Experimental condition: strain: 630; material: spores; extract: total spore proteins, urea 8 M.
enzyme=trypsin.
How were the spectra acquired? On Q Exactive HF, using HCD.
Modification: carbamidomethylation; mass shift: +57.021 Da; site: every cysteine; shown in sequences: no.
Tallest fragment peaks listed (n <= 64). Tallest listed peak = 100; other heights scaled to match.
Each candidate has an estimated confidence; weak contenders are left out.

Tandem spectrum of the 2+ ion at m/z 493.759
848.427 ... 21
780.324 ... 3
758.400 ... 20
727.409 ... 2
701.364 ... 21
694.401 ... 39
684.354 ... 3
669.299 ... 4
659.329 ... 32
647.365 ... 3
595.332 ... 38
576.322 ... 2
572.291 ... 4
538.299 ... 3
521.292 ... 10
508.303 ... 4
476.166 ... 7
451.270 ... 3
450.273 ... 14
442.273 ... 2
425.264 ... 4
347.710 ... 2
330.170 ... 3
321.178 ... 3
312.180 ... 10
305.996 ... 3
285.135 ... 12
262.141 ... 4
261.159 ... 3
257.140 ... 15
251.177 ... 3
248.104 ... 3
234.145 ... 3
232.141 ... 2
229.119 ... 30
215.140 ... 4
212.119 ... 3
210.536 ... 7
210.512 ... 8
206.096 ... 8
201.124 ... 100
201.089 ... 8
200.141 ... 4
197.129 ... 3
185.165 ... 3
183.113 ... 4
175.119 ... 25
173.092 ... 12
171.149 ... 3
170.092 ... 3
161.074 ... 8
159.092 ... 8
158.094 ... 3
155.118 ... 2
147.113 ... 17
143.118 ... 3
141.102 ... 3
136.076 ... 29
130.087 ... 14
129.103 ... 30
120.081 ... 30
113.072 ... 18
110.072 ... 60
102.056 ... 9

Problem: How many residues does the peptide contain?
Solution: The peptide has 8 residues.

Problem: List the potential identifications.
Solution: DIVSM[Oxidation]IHR
Match confidence: 0.99

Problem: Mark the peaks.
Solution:
  201.124 a2
  110.072 immonium H
  694.401 y6-CH4SO
  595.332 y5-CH4SO
  659.329 y5
  229.119 b2
  175.119 y1
  758.400 y6
  312.180 y2
  572.291 y4
  425.264 y3
  508.303 y4-CH4SO
  330.170 y5²⁺
  158.094 y1-NH3

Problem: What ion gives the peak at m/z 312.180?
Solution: m/z 312.180 corresponds to y2, i.e. the last 2 residues (HR), charge 1+.